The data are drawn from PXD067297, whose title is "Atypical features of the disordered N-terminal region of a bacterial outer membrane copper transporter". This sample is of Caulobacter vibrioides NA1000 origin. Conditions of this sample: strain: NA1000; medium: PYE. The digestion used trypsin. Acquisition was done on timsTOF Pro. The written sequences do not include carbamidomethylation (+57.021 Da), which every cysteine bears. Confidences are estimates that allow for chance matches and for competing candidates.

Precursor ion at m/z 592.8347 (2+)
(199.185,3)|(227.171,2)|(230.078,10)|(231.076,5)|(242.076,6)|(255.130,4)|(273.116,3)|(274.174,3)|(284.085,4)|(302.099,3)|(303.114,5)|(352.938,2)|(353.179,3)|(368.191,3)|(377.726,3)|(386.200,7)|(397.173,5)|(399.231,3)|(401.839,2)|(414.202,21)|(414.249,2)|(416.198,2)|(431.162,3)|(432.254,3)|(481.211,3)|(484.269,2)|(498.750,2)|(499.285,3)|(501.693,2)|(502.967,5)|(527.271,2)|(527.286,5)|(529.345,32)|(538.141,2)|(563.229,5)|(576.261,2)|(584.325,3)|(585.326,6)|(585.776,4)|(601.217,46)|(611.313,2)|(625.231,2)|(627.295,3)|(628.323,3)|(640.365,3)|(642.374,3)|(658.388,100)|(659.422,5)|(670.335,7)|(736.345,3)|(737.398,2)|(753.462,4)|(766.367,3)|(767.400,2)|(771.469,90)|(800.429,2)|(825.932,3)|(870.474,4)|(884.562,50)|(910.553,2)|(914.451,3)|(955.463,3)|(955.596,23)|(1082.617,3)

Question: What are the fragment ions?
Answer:
  529.345 y(4)
  658.388 y(5) +E
  771.469 y(6) +I
  884.562 y(7) +L
  955.596 y(8) +A
  230.078 b(2) +ND
  414.202 b(4) +AL
  527.286 b(5) +I
  753.462 y(6)-H2O
  377.726 y(6)-NH3(2+)
  284.085 b(3)-NH3
  397.173 b(4)-NH3
  766.367 b(7)-H2O
  273.116 a(3)
  499.285 a(5)
  584.325 parent-NH3(2+)

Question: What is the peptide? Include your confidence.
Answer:
1. NDALIEQILR [0.99]

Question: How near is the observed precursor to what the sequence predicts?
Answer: Using the theoretical m/z of 592.8353, one obtains an error of -1.0 ppm.

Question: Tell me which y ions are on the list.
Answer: y4, y5, y6, y7 and y8.

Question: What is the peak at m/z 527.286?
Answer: m/z 527.286 is labelled b(5), which refers to the first 5 residues (NDALI), charge 1+.